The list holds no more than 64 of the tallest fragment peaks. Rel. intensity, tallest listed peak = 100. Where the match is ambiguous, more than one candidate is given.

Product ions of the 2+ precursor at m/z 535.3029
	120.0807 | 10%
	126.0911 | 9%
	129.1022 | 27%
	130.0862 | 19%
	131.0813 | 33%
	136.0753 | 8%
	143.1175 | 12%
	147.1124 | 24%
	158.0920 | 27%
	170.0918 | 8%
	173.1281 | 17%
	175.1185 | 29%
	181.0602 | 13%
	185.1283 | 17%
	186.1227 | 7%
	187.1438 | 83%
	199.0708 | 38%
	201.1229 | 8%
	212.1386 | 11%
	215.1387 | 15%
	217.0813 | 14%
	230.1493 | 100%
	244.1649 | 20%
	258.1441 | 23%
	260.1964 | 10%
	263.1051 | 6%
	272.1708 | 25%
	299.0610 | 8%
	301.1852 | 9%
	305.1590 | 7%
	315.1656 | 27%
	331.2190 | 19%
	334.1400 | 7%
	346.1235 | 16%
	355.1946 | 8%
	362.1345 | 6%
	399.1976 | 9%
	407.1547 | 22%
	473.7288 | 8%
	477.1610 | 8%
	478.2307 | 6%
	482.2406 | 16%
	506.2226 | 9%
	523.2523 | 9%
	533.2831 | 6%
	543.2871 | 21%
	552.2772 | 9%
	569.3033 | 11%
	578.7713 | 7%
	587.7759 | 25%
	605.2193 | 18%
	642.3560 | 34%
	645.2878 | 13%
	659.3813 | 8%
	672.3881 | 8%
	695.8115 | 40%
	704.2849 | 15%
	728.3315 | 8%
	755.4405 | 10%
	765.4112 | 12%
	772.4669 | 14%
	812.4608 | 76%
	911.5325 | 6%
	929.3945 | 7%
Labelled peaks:
147.1124	y1
244.1649	y2
543.2871	y5
642.3560	y6
755.4405	y7
812.4608	y8
911.5325	y9
258.1441	b2
315.1656	b3
129.1022	y1-18
130.0862	y1-17
355.1946	y3-17
131.0813	a1
230.1493	a2
399.1976	internal VGNQ
Ranked matches:
#1 [Carbamidomethyl]-TVGIVGNQPK (75%)
Measured neutral mass: 1068.591 Da

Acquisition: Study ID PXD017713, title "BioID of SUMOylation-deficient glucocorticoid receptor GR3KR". The sample comes from Homo sapiens. Conditions of this sample: strain: Flp-In 293 T-REx; material: cells; genotype: BirA*-GR3KR SUMOylation-deficient glucocorticoid receptor (K277,293,703R), tetracycline-inducible; treatment: dexamethasone; time: 6 h; extract: Strep-Tactin biotin pull-down. The proteins underwent trypsin digestion. Mass spectrometer LTQ Orbitrap Elite, fragmentation HCD.